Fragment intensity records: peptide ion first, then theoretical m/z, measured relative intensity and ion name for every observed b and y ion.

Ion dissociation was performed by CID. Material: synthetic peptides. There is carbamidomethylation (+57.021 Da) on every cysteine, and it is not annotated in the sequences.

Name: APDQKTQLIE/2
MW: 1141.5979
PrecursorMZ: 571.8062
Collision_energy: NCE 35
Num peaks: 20
169.097 20 b2
261.145 210 y2
284.124 70 b3
374.229 50 y3
385.196 20 b7(2+)
412.183 130 b4
441.738 529 b8(2+)
487.761 30 y8(2+)
498.280 999 b9(2+)
502.287 40 y4
536.288 509 y9(2+)
540.278 180 b5
603.335 40 y5
641.325 70 b6
731.430 100 y6
769.384 150 b7
859.488 90 y7
882.468 599 b8
974.515 180 y8
995.552 350 b9

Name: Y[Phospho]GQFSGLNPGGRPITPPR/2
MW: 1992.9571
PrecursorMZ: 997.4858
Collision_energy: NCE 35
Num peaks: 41
369.224 450 y3
429.117 30 b3
470.272 200 y4
475.780 20 y9(2+)
524.307 200 y10(2+)
576.185 50 b4
581.328 310 y11(2+)
583.356 30 y5
637.870 100 y12(2+)
657.785 30 b12(2+)
663.217 40 b5
666.381 400 y13(2+)
680.409 719 y6
706.311 20 b13(2+)
709.897 340 y14(2+)
720.239 30 b6
762.853 20 b14(2+)
783.431 200 y15(2+)
813.377 30 b15(2+)
833.323 120 b7
836.510 80 y7
847.460 90 y16(2+)
861.904 40 b16(2+)
875.971 80 y17(2+)
893.532 120 y8
910.430 20 b17(2+)
947.366 390 b8
950.553 150 y9
1044.419 20 b9
1047.606 999 y10
1101.440 70 b10
1158.462 40 b11
1161.649 80 y11
1314.563 639 b12
1331.754 20 y13
1411.615 20 b13
1418.786 20 y14
1524.699 280 b14
1625.747 150 b15
1722.800 20 b16
1819.853 20 b17

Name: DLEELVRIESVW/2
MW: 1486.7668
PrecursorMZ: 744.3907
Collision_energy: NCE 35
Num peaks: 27
229.118 10 b2
304.166 50 y2
358.161 20 b3
391.198 180 y3
428.232 10 b7(2+)
444.751 20 y7(2+)
484.774 20 b8(2+)
487.203 40 b4
520.240 100 y4
549.295 100 b9(2+)
592.812 200 b10(2+)
600.288 120 b5
630.335 40 y10(2+)
633.324 999 y5
642.346 500 b11(2+)
686.877 200 y11(2+)
699.356 300 b6
789.425 250 y6
855.457 160 b7
888.494 110 y7
968.541 220 b8
1001.578 50 y8
1097.584 819 b9
1130.620 30 y9
1184.616 170 b10
1259.663 20 y10
1283.684 659 b11

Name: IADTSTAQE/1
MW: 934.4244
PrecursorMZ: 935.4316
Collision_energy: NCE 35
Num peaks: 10
401.203 30 b4
448.204 50 y4
488.235 20 b5
535.236 60 y5
589.283 80 b6
636.284 60 y6
660.320 350 b7
751.310 90 y7
788.378 999 b8
822.348 10 y8